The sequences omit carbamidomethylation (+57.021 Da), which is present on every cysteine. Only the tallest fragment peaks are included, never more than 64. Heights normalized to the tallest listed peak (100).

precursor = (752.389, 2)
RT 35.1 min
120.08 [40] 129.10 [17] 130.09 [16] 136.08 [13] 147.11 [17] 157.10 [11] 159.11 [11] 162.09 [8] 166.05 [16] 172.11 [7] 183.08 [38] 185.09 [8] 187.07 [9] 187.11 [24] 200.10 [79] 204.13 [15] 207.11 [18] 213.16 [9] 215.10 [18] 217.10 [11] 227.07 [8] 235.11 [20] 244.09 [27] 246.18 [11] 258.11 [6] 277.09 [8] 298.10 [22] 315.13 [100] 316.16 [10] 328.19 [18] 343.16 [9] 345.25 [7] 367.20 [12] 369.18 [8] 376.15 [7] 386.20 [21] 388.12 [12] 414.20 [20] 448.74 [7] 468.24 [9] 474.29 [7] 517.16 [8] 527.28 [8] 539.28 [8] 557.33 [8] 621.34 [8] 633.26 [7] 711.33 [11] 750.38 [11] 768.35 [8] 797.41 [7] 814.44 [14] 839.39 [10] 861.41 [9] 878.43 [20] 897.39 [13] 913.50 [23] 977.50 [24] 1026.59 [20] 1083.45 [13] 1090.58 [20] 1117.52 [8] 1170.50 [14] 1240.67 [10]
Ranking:
1. AQDVLVQEM[Oxidation]EVVK | 99%
Modifications: oxidation on M9
Elemental formula: C64H110N16O23S
Theoretical neutral mass: 1502.7650 Da
Species: Homo sapiens
Neutral mass: 1502.763 Da
Marked peaks:
* 129.10 = y1-H2O
* 130.09 = y1-NH3
* 147.11 = y1
* 172.11 = a2
* 183.08 = b2-NH3
* 187.11 = DV-CO internal
* 200.10 = b2
* 213.16 = VL internal
* 215.10 = DV internal
* 244.09 = QD internal
* 246.18 = y2
* 258.11 = QE internal
* 277.09 = EM[Oxidation] internal
* 298.10 = b3-NH3
* 315.13 = b3
* 328.19 = DVL internal
* 343.16 = QDV internal
* 345.25 = y3
* 376.15 = M[Oxidation]EV internal
* 386.20 = a4
* 414.20 = b4
* 474.29 = y4
* 527.28 = b5
* 557.33 = y5-CH4SO
* 750.38 = y6
* 814.44 = y7-CH4SO
* 878.43 = y7
* 913.50 = y8-CH4SO
* 977.50 = y8
* 1026.59 = y9-CH4SO
* 1090.58 = y9
* 1240.67 = y11-CH4SO

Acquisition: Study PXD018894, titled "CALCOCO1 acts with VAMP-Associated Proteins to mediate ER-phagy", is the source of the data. Material from Homo sapiens was analysed. Recorded for this sample: strain: Flp-In T-REx HEK293; material: cell lysate; genotype: stable expression of EGFP-CALCOCO1; treatment: bait: EGFP-CALCOCO1; extract: GFP immunoprecipitate. Enzyme used for proteolysis: trypsin. Spectra from Q Exactive, fragmentation method HCD.